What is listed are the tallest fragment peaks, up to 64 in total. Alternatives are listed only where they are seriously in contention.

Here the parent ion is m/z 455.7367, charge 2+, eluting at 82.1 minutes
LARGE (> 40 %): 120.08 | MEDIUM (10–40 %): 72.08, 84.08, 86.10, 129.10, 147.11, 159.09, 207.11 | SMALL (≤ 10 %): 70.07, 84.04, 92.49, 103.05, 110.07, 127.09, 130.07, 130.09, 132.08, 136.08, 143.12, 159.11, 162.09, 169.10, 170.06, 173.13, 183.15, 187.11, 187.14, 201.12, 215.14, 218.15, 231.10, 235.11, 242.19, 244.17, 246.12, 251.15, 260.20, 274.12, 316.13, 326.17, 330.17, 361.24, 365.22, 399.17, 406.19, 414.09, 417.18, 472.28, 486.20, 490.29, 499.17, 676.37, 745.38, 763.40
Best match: FSWETLK
Confidence: confident, 99%
Modifications: none | Monoisotopic mass: 909.4596 Da | Precursor error: -0.8 ppm | Backbone bonds with an ion: 6 of 6 | Precursor neutral mass: 909.459 Da
Fragment annotation:
84.04: imm. E-H2O
84.08: imm. K-NH3
86.10: imm. L/I
120.08: imm. F
129.10: y1-H2O
130.09: y1-NH3
147.11: y1
159.09: imm. W
187.14: internal TL-CO
207.11: a2
215.14: internal TL
231.10: internal ET
235.11: b2
242.19: y2-H2O
246.12: internal SW-CO
260.20: y2
274.12: internal SW
316.13: internal WE
330.17: y5-NH3^2
361.24: y3
399.17: internal WET-H2O
417.18: internal WET
472.28: y4-H2O
490.29: y4
676.37: y5
745.38: y6-H2O
763.40: y6

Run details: Sample source (organism): Dicentrarchus labrax. The sample: material: liver; time: 85 days of feeding. Enzyme: trypsin. Measured on Q Exactive.